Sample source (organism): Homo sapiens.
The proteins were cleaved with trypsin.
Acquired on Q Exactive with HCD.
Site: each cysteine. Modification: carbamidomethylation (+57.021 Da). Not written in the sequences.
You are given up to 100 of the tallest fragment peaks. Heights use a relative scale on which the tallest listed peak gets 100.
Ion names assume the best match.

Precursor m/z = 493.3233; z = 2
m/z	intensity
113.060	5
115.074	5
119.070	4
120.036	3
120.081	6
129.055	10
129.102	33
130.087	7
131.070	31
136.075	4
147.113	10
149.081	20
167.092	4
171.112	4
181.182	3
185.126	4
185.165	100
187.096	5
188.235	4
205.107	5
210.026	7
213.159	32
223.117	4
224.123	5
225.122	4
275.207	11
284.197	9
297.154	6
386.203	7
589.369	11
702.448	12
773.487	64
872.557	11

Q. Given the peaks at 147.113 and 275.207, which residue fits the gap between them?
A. Gap 128.094: lysine (K), residue mass 128.095.

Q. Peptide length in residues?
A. A total of 9 residues.

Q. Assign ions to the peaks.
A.
mz,ion
147.113,y1
275.207,y2
589.369,y5
702.448,y6
773.487,y7
872.557,y8
213.159,b2
284.197,b3
129.102,y1-H2O
130.087,y1-NH3
185.165,a2
171.112,int. VA
185.126,int. AL
386.203,int. ALNS

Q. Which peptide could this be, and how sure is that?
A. LVALNSLKK
Match confidence: almost certain